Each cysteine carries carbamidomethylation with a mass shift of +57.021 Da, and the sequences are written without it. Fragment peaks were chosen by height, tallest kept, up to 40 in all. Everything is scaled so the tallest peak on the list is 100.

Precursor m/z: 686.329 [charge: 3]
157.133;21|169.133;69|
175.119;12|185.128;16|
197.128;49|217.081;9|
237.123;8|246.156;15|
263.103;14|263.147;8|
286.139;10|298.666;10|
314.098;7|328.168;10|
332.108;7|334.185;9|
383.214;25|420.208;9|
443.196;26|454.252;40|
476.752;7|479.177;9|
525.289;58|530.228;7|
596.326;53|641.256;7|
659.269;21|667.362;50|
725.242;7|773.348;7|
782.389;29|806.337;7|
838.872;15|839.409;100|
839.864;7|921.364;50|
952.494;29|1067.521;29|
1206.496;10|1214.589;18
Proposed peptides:
1) IAPVMDSEFDLGDAAAAHAR | confident, 99%
Mods: none
Elemental formula: C88H137N25O30S
Calculated mass: 2055.9684 Da
Intensity explained: 89%
Bonds covered: 15 of 19
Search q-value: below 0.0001
Measured neutral mass: 2055.965 Da
Residues whose order the peaks leave open: I1-A2, P3-V4, D6-E8
Assignments: y9 839.409 | internal PV-CO 169.133 | y5 525.289 | y6 596.326 | y7 667.362 | internal PV 197.128 | y4 454.252 | y8 782.389 | y11 1067.521 | y10 952.494 | internal PVMD 443.196 | y3 383.214 | a2 157.133 | internal PVMDSE 659.269 | y12 1214.589 | b2 185.128 | y16++ 838.872 | y2 246.156 | internal FD 263.103 | y1 175.119 | y6++ 298.666 | internal PVM 328.168 | internal DLG 286.139 | y7++ 334.185 | internal SE 217.081 | internal DSEF 479.177 | y9++ 420.208 | y5++ 263.147 | internal DSE-H2O 314.098 | y10++ 476.752 | internal PVMDS 530.228 | y15++ 773.348 | internal DSE 332.108

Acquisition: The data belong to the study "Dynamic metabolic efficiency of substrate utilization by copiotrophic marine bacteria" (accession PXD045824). The study covers Alteromonas macleodii and Ruegeria pomeroyi DSS-3. Conditions of this sample: strain: DSS-3; material: cells; medium: acetate. enzyme=trypsin. Recorded on Orbitrap Fusion.